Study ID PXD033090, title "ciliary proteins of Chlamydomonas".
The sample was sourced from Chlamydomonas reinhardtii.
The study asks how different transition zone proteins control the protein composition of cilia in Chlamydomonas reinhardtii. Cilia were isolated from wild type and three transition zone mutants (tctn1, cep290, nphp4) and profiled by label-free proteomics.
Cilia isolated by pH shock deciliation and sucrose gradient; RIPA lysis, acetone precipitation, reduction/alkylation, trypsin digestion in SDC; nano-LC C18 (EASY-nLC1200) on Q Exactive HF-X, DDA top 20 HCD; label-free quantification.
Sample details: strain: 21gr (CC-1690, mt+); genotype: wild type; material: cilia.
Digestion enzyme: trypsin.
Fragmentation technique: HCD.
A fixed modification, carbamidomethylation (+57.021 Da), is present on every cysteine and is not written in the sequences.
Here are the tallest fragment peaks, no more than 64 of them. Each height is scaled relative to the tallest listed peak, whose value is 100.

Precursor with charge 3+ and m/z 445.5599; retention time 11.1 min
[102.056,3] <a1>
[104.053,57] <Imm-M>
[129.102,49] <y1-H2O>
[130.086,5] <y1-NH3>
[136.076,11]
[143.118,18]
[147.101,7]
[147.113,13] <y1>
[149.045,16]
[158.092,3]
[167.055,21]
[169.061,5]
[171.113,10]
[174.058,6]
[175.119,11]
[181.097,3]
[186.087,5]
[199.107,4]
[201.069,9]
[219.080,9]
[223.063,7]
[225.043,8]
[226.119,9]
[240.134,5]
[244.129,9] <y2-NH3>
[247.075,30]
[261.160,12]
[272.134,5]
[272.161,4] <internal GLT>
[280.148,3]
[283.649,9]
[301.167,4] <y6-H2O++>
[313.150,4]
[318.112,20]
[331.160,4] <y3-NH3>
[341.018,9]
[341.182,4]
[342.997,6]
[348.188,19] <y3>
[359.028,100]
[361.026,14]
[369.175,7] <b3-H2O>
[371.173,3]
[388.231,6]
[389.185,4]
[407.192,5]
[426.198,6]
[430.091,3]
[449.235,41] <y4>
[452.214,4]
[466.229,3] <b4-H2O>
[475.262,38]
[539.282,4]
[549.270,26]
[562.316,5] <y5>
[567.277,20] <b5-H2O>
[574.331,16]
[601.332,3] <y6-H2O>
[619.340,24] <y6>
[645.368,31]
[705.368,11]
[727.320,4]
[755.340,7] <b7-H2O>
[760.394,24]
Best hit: EEKPTMGLTSNK - very strong
Modified residues: none | Elemental formula: C55H95N15O21S | Theoretical neutral mass: 1333.6548 Da | Error: +2.3 ppm | Share of listed intensity explained: 33% | Source protein: Uncharacterized protein (CHLRE_09g393954v5, A8J098) | Location: 91-102 | Measured neutral mass: 1333.658 Da | Order taken from the database: E1-M6, S10-N11